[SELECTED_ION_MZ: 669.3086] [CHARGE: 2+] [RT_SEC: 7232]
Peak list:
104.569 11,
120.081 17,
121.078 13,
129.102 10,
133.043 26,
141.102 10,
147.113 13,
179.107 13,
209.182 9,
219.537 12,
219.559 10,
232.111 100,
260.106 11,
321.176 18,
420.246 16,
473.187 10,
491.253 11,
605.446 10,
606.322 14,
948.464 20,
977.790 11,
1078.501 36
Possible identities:
1) C[Carbamidomethyl]VDDELWVSSK (prob. 99%)
Share of listed intensity explained: 63%
Cleavages seen: 5 of 10
Organism: Physcomitrium patens
Precursor neutral mass: 1336.603 Da
Stretches of unproven order: C1-V2, D3-L6
Peak assignments: 147.113: y1, 321.176: y3, 420.246: y4, 606.322: y5, 1078.501: y9, 260.106: b2, 129.102: y1-H2O, 133.043: a1, 232.111: a2, 473.187: DDEL internal

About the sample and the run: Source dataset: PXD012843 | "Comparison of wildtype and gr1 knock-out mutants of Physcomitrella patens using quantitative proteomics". The sample was sourced from Physcomitrium patens. Enzymatic digestion was performed using trypsin. Instrument used: Q Exactive. Fragmentation used: HCD.